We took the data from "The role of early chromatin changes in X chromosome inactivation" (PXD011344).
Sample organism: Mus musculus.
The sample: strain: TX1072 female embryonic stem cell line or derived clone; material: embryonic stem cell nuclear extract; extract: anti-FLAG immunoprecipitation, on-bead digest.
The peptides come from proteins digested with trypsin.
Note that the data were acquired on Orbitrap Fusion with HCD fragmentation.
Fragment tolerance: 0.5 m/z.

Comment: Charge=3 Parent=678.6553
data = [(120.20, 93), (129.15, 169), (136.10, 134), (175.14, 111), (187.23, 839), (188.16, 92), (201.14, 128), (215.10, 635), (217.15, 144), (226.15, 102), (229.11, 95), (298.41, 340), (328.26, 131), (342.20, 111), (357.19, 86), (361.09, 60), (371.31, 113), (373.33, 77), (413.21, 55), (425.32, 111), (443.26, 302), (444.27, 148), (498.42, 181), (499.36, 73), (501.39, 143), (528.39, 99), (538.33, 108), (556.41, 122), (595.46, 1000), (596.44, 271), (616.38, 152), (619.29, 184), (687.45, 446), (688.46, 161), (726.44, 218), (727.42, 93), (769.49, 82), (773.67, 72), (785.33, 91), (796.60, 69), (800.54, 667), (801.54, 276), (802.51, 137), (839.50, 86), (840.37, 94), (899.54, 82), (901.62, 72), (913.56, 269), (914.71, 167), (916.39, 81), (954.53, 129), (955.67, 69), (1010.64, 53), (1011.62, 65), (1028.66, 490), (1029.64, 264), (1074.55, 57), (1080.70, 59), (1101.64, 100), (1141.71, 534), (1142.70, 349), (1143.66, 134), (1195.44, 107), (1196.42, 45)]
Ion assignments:
* 175.14 = y1 +R
* 498.42 = y4 +PLL
* 595.46 = y5 +P
* 298.41 = y5^2+
* 726.44 = y6 +M
* 839.50 = y7 +L
* 954.53 = y8 +D
* 1101.64 = y9 +F
* 217.15 = b2 +SE
* 1195.44 = b10
* 785.33 = b7-NH3
* 916.39 = b8-NH3
* 120.20 = immonium F
* 499.36 = y4 iso1
* 596.44 = y5 iso1
* 727.42 = y6 iso1
* 955.67 = y8 iso1
* 1196.42 = b10 iso1
Suggested sequence: SEMDNPQMFDLMPPLLR
Estimated confidence: very high, 99%
Close rivals: none
Modifications: none
Calculated mass: 2032.9420 Da
Precursor error: +1.0 ppm
Intensity explained: 27%
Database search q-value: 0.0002
From protein: Mcf.2 transforming sequence (Mcf2, Q8BLE2)
Protein positions: 625-641
Species: Mus musculus